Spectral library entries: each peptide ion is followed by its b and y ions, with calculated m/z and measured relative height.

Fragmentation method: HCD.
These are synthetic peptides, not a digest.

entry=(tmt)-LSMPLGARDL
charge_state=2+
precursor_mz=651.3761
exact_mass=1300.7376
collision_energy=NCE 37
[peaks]
132.102 : 6 <y1>, 247.129 : 15 <y2>, 343.254 : 68 <b1>, 371.216 : 2 <y7^2+>, 403.230 : 6 <y3>, 430.286 : 64 <b2>, 474.267 : 4 <y4>, 528.315 : 40 <b8^2+>
531.289 : 8 <y5>, 561.327 : 100 <b3>, 585.829 : 54 <b9^2+>, 644.373 : 5 <y6>, 658.380 : 8 <b4>, 741.425 : 41 <y7>, 771.464 : 25 <b5>, 828.485 : 20 <b6>
872.466 : 12 <y8>, 899.522 : 11 <b7>, 959.498 : 44 <y9>

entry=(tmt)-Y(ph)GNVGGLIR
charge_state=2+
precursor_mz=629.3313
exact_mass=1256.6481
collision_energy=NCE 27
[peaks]
175.119 : 100 <y1>, 288.203 : 18 <y2>, 401.287 : 6 <y3>, 458.309 : 12 <y4>, 473.200 : 9 <b1>, 515.330 : 22 <y5>, 530.221 : 4 <b2>, 644.264 : 11 <b3>
728.441 : 2 <y7>, 743.333 : 15 <b4>, 785.463 : 6 <y8>, 857.376 : 13 <b6>, 970.460 : 25 <b7>, 1083.544 : 32 <b8>

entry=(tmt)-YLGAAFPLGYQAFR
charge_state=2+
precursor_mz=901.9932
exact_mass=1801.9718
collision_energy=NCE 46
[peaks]
175.119 : 37 <y1>, 322.187 : 7 <y2>, 393.234 : 86 <b1>, 476.256 : 3 <y8^2+>, 506.318 : 31 <b2>, 521.283 : 9 <y4>, 563.339 : 64 <b3>, 585.309 : 4 <y10^2+>
634.376 : 86 <b4>, 649.338 : 3 <y12^2+>, 684.346 : 5 <y5>, 705.413 : 100 <b5>, 741.368 : 10 <y6>, 852.482 : 48 <b6>, 854.452 : 4 <y7>, 951.505 : 19 <y8>
1062.619 : 4 <b8>, 1098.573 : 7 <y9>, 1119.640 : 4 <b9>, 1169.610 : 6 <y10>, 1240.647 : 3 <y11>, 1297.669 : 10 <y12>, 1410.753 : 7 <y13>

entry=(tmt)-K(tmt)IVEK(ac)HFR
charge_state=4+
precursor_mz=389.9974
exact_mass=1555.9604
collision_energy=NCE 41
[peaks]
175.119 : 93 <y1>, 230.127 : 33 <y3^2+>, 294.218 : 76 <b1^2+>, 322.187 : 100 <y2>, 350.760 : 70 <b2^2+>, 400.294 : 28 <b3^2+>, 459.246 : 60 <y3>, 464.815 : 27 <b4^2+>
587.428 : 14 <b1>, 629.352 : 11 <y4>, 758.394 : 15 <y5>, 857.463 : 5 <y6>

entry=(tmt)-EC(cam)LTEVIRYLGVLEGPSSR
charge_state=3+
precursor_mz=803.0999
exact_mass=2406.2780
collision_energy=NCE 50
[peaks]
175.119 : 73 <y1>, 262.151 : 18 <y2>, 349.183 : 5 <y3>, 359.213 : 53 <b1>, 446.236 : 14 <y4>, 503.257 : 83 <y5>, 519.243 : 87 <b2>, 615.839 : 12 <b8^2+>
632.328 : 48 <b3>, 733.375 : 41 <b4>, 745.384 : 14 <y7>, 753.913 : 4 <b10^2+>, 782.424 : 18 <b11^2+>, 831.958 : 3 <b12^2+>, 862.418 : 100 <b5>, 901.474 : 20 <y9>
961.486 : 37 <b6>, 1014.558 : 12 <y10>, 1073.574 : 5 <b17^2+>, 1074.570 : 11 <b7>, 1177.621 : 12 <y11>

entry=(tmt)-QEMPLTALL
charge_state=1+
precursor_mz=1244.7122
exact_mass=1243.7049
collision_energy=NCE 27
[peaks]
358.229 : 13 <b1>, 417.271 : 1 <y4>, 487.271 : 35 <b2>, 618.312 : 100 <b3>, 627.408 : 17 <y6>, 715.365 : 7 <b4>, 758.448 : 5 <y7>, 828.449 : 37 <b5>
929.496 : 41 <b6>, 1000.534 : 63 <b7>, 1113.618 : 73 <b8>

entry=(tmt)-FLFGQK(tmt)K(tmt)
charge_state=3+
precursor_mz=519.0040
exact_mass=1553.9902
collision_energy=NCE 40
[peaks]
367.270 : 7 <y2^2+>, 376.276 : 50 <y1>, 377.239 : 100 <b1>, 431.300 : 8 <y3^2+>, 459.810 : 42 <y4^2+>, 490.323 : 67 <b2>, 533.345 : 77 <y5^2+>, 589.887 : 60 <y6^2+>
637.391 : 29 <b3>, 694.413 : 13 <b4>, 733.534 : 9 <y2>, 822.471 : 19 <b5>, 861.592 : 4 <y3>, 918.614 : 22 <y4>, 1065.682 : 17 <y5>, 1178.766 : 4 <y6>
1179.729 : 3 <b6>